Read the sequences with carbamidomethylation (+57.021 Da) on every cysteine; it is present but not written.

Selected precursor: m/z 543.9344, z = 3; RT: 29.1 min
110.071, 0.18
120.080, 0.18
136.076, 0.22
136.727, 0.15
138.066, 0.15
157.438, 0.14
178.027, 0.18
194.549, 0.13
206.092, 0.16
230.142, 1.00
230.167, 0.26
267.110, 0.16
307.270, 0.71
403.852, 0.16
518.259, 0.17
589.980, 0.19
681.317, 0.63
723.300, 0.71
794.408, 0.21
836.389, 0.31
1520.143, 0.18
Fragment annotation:
110.071: imm H
136.076: imm Y
518.259: y4
681.317: y5
723.300: b7
794.408: y6
836.389: b8
Sequences that fit:
#1 VHAENGDIIYENQK (very likely)
Modifications: none; Chemical formula: C70H108N20O25; Theoretical neutral mass: 1628.7794 Da; Share of listed intensity explained: 40%; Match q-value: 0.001; Observed mass: 1628.781 Da

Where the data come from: Sample: Ixodes ricinus. The protease used was trypsin. Acquired on Q Exactive HF with HCD.